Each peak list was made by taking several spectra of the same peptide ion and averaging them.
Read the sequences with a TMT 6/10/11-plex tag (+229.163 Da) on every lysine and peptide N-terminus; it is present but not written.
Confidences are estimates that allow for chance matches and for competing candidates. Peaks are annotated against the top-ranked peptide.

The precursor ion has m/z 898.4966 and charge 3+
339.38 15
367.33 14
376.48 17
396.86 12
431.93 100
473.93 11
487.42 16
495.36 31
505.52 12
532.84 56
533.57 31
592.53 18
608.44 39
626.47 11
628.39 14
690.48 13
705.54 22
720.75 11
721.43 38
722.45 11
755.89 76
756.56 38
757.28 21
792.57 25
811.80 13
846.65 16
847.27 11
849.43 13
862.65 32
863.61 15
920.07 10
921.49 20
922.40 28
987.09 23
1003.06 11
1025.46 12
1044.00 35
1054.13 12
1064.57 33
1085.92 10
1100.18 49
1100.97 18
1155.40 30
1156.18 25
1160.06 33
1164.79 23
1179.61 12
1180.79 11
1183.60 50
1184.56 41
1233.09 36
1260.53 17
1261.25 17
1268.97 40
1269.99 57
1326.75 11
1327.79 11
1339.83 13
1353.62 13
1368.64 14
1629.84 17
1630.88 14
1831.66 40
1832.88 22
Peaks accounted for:
431.93 y3(2+)
755.89 y9(2+)
532.84 y5(2+)
1183.60 b8
1100.18 y15(2+)
1184.56 b8 isotope
608.44 b3
721.43 b4
1044.00 y14(2+)
1064.57 y5
1160.06 b16(2+)
862.65 y3
495.36 b2
792.57 b5
987.09 y13(2+)
921.49 b6
592.53 b8(2+)
1629.84 b12
376.48 y1
487.42 y2-H2O
339.38 a1
863.61 y3 isotope
367.33 b1
1630.88 b12 isotope
1179.61 y6
505.52 y2
396.86 b5(2+)
722.45 b4 isotope
720.75 y8(2+)
1327.79 y7 isotope
1180.79 y6 isotope
1326.75 y7
Proposed sequence: HQLLAEFDALFDSDKEK
Confidence: 0.99
Calculated monoisotopic mass: 2692.4681 Da
Intensity explained: 58%
Bonds covered: 14 of 16
Protein: Sucrose synthase 1 (SH-1, P04712)
Taxon: Zea mays

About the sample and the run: organism=Zea mays. Fragmentation | CID. Expect fragment mass errors of up to 0.5 m/z.